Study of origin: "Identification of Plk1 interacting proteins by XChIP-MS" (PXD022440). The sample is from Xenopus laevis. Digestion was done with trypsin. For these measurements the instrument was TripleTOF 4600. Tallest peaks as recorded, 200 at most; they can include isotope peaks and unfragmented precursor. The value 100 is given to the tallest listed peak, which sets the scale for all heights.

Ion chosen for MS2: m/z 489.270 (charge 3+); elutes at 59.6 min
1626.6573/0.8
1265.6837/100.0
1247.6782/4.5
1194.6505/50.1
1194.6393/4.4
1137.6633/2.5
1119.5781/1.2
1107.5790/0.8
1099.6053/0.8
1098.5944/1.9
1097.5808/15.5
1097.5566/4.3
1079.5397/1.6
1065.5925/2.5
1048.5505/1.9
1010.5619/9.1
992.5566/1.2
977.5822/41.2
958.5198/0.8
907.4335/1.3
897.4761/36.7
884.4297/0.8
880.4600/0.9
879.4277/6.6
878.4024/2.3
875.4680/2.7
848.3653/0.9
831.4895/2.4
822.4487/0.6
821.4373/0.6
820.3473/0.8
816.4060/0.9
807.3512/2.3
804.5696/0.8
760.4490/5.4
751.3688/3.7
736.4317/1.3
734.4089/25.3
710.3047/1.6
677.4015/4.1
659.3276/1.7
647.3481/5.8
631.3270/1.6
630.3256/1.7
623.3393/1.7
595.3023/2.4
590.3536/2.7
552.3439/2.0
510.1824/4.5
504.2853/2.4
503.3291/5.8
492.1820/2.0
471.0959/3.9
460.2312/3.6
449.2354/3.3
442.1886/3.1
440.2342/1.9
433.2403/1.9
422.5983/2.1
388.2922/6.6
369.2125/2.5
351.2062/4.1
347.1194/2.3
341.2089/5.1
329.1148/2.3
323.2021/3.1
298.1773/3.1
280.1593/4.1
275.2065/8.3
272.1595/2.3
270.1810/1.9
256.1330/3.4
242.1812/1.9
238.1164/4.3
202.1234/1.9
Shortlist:
  SIAPSIYGSSDIKK | very high
PTMs: none
Molecular formula: C65H108N16O22
Calculated monoisotopic mass: 1464.7824 Da
Intensity explained: 52%
Bond coverage: 10 of 13
Protein: DNA replication licensing factor mcm5-A (mcm5-a, P55862)
Location: 339-352
Organism: Xenopus laevis
Observed mass: 1464.788 Da
Identified fragments: 272.1595 (b3); 275.2065 (y2); 298.1773 (int(PSI)); 347.1194 (int(GSSD)); 351.2062 (b4-H2O); 369.2125 (b4); 388.2922 (y3); 440.2342 (y8-H2O^2); 449.2354 (y8^2); 503.3291 (y4); 590.3536 (y5); 734.4089 (y7); 880.4600 (y8-NH3); 897.4761 (y8); 992.5566 (y9-H2O); 1010.5619 (y9); 1097.5808 (y10); 1194.6393 (y11); 1247.6782 (y12-H2O); 1265.6837 (y12)